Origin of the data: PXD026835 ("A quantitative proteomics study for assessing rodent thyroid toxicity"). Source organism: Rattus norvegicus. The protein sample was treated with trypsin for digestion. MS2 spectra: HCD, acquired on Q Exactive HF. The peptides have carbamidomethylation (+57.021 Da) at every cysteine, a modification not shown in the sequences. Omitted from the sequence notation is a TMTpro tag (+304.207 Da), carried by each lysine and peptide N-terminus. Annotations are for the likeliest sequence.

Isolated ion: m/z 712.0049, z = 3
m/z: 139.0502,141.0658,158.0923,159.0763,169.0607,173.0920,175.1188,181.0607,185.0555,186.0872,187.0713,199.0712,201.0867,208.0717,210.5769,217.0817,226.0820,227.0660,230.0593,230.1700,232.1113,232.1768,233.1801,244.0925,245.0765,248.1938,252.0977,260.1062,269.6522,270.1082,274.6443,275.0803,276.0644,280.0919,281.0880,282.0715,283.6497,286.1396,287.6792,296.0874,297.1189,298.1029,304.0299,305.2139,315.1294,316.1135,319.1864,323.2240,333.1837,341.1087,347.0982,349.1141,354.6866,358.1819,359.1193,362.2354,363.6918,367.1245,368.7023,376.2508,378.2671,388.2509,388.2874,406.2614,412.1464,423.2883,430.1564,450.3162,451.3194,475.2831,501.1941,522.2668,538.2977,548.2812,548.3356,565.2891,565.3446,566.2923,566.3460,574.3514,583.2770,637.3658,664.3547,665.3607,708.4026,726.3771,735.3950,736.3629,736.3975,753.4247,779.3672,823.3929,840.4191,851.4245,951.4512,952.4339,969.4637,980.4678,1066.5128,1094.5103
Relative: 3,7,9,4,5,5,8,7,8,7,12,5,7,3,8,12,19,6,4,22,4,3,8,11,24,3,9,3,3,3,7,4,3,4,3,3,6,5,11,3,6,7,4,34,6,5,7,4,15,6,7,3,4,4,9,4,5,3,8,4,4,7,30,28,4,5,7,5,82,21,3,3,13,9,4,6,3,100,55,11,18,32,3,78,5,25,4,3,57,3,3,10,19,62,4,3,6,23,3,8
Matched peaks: 451.3194: y1 | 566.3460: y2 | 726.3771: y3 | 363.6918: y3(2+) | 840.4191: y4 | 969.4637: y5 | 406.2614: b1 | 566.2923: b2 | 665.3607: b3 | 736.3975: b4 | 851.4245: b5 | 980.4678: b6 | 1094.5103: b7 | 548.3356: y2-18 | 354.6866: y3-18(2+) | 823.3929: y4-17 | 951.4512: y5-18 | 952.4339: y5-17 | 548.2812: b2-18 | 378.2671: a1 | 538.2977: a2 | 637.3658: a3 | 708.4026: a4 | 1066.5128: a7 | 158.0923: int(NA-28) | 159.0763: int(AD-28) | 173.0920: int(AE-28) | 186.0872: int(NA) | 187.0713: int(AD) | 201.0867: int(AE) | 217.0817: int(DE-28) | 226.0820: int(EN-18) | 227.0660: int(DE-18) | 232.1113: int(CV-28) | 244.0925: int(EN) | 245.0765: int(DE) | 260.1062: int(CV) | 275.0803: int(NC) | 276.0644: int(CD) | 286.1396: int(VAD) | 297.1189: int(ENA-18) | 298.1029: int(ADE-18) | 315.1294: int(ENA) | 316.1135: int(ADE) | 341.1087: int(DEN-18) | 359.1193: int(DEN) | 430.1564: int(ADEN) | 305.2139: cleaved tag
Proposed sequence: TCVADENAENCDK (99%)
PTMs: only the fixed ones; Chemical formula: C73[13C]14H142N20[15N]4O33S2; Mass error: -1.6 ppm; Bond coverage: 12 of 12; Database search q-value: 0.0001; Species: Rattus norvegicus; Residues whose order the peaks leave open: none